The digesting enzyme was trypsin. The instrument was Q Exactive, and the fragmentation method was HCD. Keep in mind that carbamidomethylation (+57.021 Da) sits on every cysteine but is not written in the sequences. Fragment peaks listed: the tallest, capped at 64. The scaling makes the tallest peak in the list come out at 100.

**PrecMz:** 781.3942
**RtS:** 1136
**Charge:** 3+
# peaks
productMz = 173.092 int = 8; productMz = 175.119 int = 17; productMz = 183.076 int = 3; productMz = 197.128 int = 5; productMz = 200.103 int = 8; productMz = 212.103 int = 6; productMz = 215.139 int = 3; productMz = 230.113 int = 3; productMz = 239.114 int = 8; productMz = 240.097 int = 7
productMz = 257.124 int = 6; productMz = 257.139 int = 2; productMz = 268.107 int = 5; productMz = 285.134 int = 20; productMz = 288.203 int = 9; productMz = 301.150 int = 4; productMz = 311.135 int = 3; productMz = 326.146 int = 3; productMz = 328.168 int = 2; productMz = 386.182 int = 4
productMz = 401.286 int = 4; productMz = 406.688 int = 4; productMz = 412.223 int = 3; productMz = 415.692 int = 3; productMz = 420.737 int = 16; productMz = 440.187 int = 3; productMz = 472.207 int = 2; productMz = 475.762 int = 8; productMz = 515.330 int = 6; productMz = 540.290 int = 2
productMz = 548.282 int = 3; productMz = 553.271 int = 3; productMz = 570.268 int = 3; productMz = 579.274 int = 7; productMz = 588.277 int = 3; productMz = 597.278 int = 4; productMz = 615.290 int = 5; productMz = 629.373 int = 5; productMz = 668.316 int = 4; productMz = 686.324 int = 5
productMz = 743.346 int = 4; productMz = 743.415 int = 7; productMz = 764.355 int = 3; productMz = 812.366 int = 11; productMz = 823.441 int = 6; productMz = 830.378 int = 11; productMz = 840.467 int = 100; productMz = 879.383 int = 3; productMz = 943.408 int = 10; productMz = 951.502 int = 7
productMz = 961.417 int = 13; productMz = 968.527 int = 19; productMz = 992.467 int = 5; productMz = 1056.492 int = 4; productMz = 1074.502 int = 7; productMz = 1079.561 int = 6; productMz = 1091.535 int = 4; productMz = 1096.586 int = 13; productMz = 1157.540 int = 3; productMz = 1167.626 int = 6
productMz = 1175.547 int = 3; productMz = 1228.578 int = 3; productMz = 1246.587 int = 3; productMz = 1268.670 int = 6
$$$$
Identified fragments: {"y1": 175.119, "y2": 288.203, "y3": 401.286, "y4": 515.330, "y5": 629.373, "y6": 743.415, "y7": 840.467, "y7 2+": 420.737, "y8": 968.527, "y9": 1096.586, "y10": 1167.626, "y11": 1268.670, "b2": 285.134, "b3": 386.182, "b5": 615.290, "b6": 686.324, "b7": 743.346, "b8": 830.378, "b8 2+": 415.692, "b9": 961.417, "b10": 1074.502, "b11": 1175.547, "b11 2+": 588.277, "b12": 1246.587, "y7-NH3": 823.441, "y7-NH3 2+": 412.223, "y8-NH3": 951.502, "y9-NH3": 1079.561, "b5-H2O": 597.278, "b6-H2O": 668.316, "b8-H2O": 812.366, "b8-H2O 2+": 406.688, "b9-H2O": 943.408, "b9-H2O 2+": 472.207, "b10-H2O": 1056.492, "b11-H2O": 1157.540, "b11-H2O 2+": 579.274, "b12-H2O": 1228.578, "a2": 257.139, "internal TA": 173.092, "internal LT-H2O": 197.128, "internal AQ": 200.103, "internal PN": 212.103, "internal LT": 215.139, "internal TQ": 230.113, "internal HT": 239.114, "internal QQ": 257.124, "internal QTA": 301.150, "internal PNN": 326.146, "internal PNNN": 440.187, "internal PNNNI": 553.271}
Ranking:
* FHTQTAGSMLTAQQPNNNIIR | 0.99
Elemental formula: C99H160N32O32S
Bonds covered: 18 of 20
Measured neutral mass: 2341.161 Da
Order not fixed by the main ion series: F1-H2, Q4-T5